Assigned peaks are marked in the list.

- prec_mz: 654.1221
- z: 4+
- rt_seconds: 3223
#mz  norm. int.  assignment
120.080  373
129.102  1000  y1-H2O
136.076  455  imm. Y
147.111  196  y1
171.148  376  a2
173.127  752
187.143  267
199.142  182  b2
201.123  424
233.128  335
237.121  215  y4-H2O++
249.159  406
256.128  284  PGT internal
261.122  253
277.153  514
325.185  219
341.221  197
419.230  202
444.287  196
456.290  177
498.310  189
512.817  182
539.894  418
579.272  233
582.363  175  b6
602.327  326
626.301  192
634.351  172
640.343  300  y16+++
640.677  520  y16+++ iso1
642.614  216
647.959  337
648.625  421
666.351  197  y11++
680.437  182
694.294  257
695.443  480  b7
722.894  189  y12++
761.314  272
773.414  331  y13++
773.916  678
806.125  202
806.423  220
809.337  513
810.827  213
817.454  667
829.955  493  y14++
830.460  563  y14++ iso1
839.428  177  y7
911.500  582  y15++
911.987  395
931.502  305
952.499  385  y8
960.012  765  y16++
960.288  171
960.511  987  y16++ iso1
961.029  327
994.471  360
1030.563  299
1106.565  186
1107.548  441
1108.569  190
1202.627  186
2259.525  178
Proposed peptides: {"VVKPGTLPYLTIEHILGYKENTK": "99%"}
Formula: C122H197N29O34
Mass error: +0.6 ppm
Explained intensity: 40%
Backbone bonds with an ion: 11 of 22
Observed mass: 2612.459 Da

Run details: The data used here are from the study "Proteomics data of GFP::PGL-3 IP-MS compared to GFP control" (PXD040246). The sample derives from Caenorhabditis elegans. Experimental condition: material: embryos; treatment: heat stress (26 °C); extract: GFP-Trap immunoprecipitation. The proteins underwent trypsin digestion. These are HCD spectra acquired on Orbitrap Exploris 480.